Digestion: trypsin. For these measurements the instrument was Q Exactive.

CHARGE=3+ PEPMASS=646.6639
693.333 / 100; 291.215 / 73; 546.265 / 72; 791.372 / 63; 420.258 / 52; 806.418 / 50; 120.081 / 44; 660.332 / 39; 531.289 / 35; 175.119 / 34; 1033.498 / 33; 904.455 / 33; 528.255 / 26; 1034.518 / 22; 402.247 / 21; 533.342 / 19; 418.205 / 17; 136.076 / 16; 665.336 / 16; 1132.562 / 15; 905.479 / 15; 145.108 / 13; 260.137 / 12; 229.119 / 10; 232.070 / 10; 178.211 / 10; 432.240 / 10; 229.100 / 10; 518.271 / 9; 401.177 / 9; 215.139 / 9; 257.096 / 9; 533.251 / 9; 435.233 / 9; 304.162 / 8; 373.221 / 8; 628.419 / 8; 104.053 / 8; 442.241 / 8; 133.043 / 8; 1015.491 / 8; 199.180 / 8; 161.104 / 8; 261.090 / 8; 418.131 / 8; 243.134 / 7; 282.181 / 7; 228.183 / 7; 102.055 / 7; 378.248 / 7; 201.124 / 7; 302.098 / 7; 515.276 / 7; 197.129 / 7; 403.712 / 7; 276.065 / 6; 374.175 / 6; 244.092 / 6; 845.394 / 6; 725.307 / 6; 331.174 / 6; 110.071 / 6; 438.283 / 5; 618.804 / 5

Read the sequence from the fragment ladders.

Charge 3+ and m/z 646.6639 put the neutral mass of the precursor at 1936.970 Da.

y series, C-terminal residue first, counted from water plus a proton (19.018):
y1 175.119: +156.101 = R
y2 304.162: +129.043 = E
y4 531.289: +227.127 = a gap consistent with A + R, or L/I + N, or Q + V
y5 660.332: +129.043 = E
y6 791.372: +131.040 = M
y7 904.455: +113.083 = L/I
y8 1033.498: +129.043 = E
y9 1132.562: +99.064 = V
Subtracting the last y ion from MH+: 805.42 = an unread stretch

From the N-terminus, the b series, with one proton (1.007) as its origin:
b 331.174: +330.167 = a gap consistent with W, or A + D, or E + G, after taking off the terminal +144.10
b 418.205: +87.031 = S
b 546.265: +128.060 = Q
b 693.333: +147.068 = F
b 806.418: +113.085 = L/I
b 905.479: +99.061 = V

Sequence with mass gaps: (330.167 Da)SQFLVELME(227.127 Da)ER. I and L are not distinguished.

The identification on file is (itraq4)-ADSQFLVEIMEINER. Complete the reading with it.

Gap 330.167 -> (itraq4)-AD (330.166)
Gap 227.127 -> IN (227.127)
Calculated mass 1936.969 Da; observed 1936.970 Da.

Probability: 0.98
Fragment assignments:
102.055  imm. E
104.053  imm. M
120.081  imm. F
145.108  cleaved tag
175.119  y(1)
201.124  internal VE-CO
215.139  internal EI-CO
229.119  internal VE
243.134  internal EI
244.092  internal NE
261.090  internal ME
304.162  y(2)
331.174  b(2)
374.175  internal EIM
401.177  y(3)-NH3
418.205  b(3)
518.271  a(4)
528.255  b(4)-H2O
531.289  y(4)
546.265  b(4)
660.332  y(5)
665.336  a(5)
693.333  b(5)
791.372  y(6)
806.418  b(6)
904.455  y(7)
905.479  b(7)
1015.491  y(8)-H2O
1033.498  y(8)
1132.562  y(9)